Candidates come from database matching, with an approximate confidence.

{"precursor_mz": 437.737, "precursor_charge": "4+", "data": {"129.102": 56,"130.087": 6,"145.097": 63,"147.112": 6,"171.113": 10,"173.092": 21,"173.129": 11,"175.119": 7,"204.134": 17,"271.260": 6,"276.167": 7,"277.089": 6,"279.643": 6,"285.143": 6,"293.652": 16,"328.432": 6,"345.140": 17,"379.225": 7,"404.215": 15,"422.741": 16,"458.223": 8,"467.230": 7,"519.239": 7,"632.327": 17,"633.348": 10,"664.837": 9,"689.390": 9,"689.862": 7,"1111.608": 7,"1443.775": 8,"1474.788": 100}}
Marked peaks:
y13 1474.788
a2 145.097
y1-H2O 129.102
b2 173.092
y6 632.327
y2 204.134
y4 404.215
y5 519.239
y1 147.112
y1-NH3 130.087
Possible peptides:
  TATPQDKVFKLDAEGK	90%
From protein: S1/P1 Nuclease (Fjoh_2882, A5FFX0) | Protein's organism: Flavobacterium johnsoniae | Observed mass: 1746.919 Da

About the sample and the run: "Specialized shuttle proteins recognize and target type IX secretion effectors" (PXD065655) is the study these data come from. The origin of the sample is Flavobacterium johnsoniae. Recorded for this sample: strain: CJ1827 (streptomycin-resistant derivative of ATCC 17061); material: cell lysate; medium: Casitone Yeast Extract (CYE); extract: anti-GFP co-immunoprecipitation after DSSO cross-linking. Protein digestion was performed with trypsin. Run on Q Exactive Plus. Multiply charged fragments may be listed at their singly charged m/z, since the data were charge-deconvoluted.